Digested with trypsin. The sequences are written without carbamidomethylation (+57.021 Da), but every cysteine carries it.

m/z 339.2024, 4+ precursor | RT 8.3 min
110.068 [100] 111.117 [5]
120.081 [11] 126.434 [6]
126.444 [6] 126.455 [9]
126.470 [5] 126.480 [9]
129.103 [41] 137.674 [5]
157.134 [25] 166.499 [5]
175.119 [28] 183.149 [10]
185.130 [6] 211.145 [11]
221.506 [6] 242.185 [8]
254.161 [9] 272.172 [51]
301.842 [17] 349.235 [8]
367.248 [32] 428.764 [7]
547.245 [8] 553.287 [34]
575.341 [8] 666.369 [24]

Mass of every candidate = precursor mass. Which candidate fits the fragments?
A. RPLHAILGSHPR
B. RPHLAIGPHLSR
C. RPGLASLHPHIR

Chosen: A (RPLHAILGSHPR).

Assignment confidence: 0.99
Labelled peaks:
157.13  internal-AI-CO
175.12  y(1)
183.15  internal-PL-CO
185.13  internal-AI
211.15  internal-PL
254.16  b(2)
272.17  y(2)
349.24  b(3)-H2O
367.25  b(3)
553.29  y(5)
575.34  b(5)
666.37  y(6)